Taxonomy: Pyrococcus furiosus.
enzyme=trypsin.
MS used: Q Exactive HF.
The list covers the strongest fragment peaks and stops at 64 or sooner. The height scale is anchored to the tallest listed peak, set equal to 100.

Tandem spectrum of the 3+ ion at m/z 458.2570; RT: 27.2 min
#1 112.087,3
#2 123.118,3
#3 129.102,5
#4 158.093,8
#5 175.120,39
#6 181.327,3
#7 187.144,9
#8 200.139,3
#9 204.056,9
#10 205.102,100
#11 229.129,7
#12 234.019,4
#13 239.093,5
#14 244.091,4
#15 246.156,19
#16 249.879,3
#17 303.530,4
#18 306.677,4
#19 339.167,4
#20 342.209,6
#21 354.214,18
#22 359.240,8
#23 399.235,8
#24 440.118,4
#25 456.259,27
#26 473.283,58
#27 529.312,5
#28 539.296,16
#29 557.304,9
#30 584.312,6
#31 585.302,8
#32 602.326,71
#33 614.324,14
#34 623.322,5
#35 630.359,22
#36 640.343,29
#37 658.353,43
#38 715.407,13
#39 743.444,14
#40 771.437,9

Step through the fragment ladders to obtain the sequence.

The precursor is at m/z 458.2570, its charge is 3+, and its neutral mass is 1371.749 Da.

y-ion ladder, read starting at the C-terminus, from H2O plus a proton (19.018):
y1 175.120: +156.102 = R
y2 246.156: +71.036 = A
y3 359.240: +113.084 = L/I
y4 473.283: +114.043 = N
y5 602.326: +129.043 = E
y6 715.407: +113.081 = L/I
Final y -> MH+: 657.35 = a gap (residues unknown)

b series read N-terminus first; origin at a proton (1.007):
b ion 399.235: +398.228 = a gap (residues unknown)
b ion 456.259: +57.024 = G
b ion 557.304: +101.045 = T
b ion 658.353: +101.049 = T
b ion 771.437: +113.084 = L/I

Combined: [gap 398.228]GTTLENLAR. These steps give only the mass of each gap. Each L may be isoleucine.

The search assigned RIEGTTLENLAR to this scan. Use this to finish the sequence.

RIE weighs 398.228, for the gap of 398.228.
Peptide mass: 1371.747 Da (calculated).

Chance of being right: 0.99
Fragment matches: immonium R-NH3 = 112.09; y1-NH3 = 158.09; y1 = 175.12; y2-NH3 = 229.13; internal EN = 244.09; y2 = 246.16; y3 = 359.24; b3 = 399.24; b4 = 456.26; y4 = 473.28; a5 = 529.31; b5-H2O = 539.30; b5 = 557.30; y5-H2O = 584.31; y5-NH3 = 585.30; y5 = 602.33; a6 = 630.36; b6-H2O = 640.34; b6 = 658.35; y6 = 715.41; a7 = 743.44; b7 = 771.44